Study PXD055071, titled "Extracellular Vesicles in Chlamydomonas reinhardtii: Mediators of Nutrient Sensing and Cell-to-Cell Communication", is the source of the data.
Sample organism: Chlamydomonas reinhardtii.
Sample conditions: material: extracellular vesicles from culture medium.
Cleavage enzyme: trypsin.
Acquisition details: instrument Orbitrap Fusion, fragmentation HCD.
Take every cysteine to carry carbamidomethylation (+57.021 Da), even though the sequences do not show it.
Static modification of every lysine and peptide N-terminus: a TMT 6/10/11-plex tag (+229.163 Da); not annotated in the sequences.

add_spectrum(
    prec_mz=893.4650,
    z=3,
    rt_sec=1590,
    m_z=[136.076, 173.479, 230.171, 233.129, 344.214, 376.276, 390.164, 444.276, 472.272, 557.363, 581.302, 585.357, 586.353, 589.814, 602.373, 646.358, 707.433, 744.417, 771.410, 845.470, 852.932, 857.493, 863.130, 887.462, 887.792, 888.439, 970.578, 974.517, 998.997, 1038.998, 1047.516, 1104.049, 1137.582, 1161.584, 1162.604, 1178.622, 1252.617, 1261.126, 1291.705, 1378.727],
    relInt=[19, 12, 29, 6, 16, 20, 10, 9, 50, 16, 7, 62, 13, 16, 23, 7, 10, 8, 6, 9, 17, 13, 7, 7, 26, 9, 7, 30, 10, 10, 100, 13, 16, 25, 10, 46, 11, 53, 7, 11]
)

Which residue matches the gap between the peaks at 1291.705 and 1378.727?
They sit 87.022 apart, and that matches serine (S) (residue mass 87.032).

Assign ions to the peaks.
Y immonium = 136.076, intact tag = 230.171, b1 = 344.214, y1 = 376.276, int(PYE) = 390.164, a2 = 444.276, b2 = 472.272, a3 = 557.363, y7-NH3(2+) = 581.302, b3 = 585.357, y7(2+) = 589.814, y3 = 602.373, y8(2+) = 646.358, y10(2+) = 771.410, b5 = 845.470, y11(2+) = 852.932, precursor-H2O(3+) = 887.462, precursor-NH3(3+) = 887.792, b6 = 974.517, y13(2+) = 998.997, b14(2+) = 1038.998, y14(2+) = 1047.516, y15(2+) = 1104.049, b7 = 1137.582, y7-NH3 = 1161.584, y7 = 1178.622, y8 = 1291.705, y9 = 1378.727

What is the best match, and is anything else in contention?
#1 NQLPYEYYSLPYCRPEK 99%

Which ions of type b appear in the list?
b1, b2, b3, b5, b6, b7 and b14.

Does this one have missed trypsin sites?
Missed sites: 0.